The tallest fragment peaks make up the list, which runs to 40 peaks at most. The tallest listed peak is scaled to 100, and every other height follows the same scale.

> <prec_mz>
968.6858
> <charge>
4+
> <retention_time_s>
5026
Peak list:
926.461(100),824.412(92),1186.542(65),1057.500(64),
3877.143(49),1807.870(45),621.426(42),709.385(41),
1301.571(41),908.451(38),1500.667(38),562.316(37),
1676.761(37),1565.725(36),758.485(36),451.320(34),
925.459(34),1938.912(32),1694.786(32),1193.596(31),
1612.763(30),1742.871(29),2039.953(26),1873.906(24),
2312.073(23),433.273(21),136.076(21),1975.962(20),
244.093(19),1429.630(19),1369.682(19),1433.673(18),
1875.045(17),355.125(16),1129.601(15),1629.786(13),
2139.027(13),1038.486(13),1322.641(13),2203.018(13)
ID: [TMTpro]-QEFDTMEDQAGDYTMLQDQEGDM[Oxidation]DHGLK[TMTpro] (about even, 50%); alternatively [TMTpro]-QEFDTMEDQAGDYTM[Oxidation]LQDQEGDMDHGLK[TMTpro] (less likely, 35%)
Measured neutral mass: 3870.714 Da
Labelled peaks under the best match: y1 451.32 | y3 621.43 | y4 758.49 | b1 433.27 | b2 562.32 | b3 709.39 | b4 824.41 | b5 925.46 | b6-H2O 1038.49 | int(AGD) 244.09 | Imm-Y 136.08

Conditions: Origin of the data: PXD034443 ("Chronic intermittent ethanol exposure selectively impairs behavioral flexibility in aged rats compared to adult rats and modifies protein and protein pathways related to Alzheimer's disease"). The sample under study is from Rattus norvegicus. Sample conditions: material: hippocampus; time: young adult (8 weeks old at start); tmt mix: ethanol gavage and water gavage rats; fraction: 5. Proteins were proteolysed with trypsin. These spectra were measured on Q Exactive HF.